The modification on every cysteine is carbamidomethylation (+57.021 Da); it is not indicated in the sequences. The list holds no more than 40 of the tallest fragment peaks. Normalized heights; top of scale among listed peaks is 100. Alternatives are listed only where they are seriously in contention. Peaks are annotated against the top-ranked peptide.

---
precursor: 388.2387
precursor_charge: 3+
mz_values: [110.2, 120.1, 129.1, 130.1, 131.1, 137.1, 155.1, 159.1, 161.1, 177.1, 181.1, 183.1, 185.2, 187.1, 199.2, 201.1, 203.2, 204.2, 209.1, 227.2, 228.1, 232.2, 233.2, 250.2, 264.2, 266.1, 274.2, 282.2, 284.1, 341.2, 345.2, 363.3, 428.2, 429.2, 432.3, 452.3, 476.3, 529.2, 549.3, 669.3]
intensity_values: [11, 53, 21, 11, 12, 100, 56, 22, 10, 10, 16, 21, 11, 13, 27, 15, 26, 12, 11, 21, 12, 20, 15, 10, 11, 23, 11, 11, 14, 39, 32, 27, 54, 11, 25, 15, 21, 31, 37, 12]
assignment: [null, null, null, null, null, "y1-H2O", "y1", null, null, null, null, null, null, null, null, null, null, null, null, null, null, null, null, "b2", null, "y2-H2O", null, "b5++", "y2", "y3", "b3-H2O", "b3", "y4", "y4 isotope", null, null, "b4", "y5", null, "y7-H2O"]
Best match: K[Label:13C(6)15N(2)]LLLSATSGEK[Label:13C(6)15N(2)] (secure)
Elemental formula: C38[13C]12H91N9[15N]4O17 | Calculated monoisotopic mass: 1161.6940 Da | Mass error: +0.2 ppm | Explained intensity: 48% | Backbone bonds with an ion: 9 of 10 | Protein: RNA-binding protein 28 (RBM28, Q9NW13) | Location: 505-515 | Measured neutral mass: 1161.694 Da | Residues whose order the peaks leave open: K1-L2

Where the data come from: Sample: Homo sapiens. These spectra were measured on Orbitrap Fusion. The fragment scans are low resolution (about ±0.5 m/z).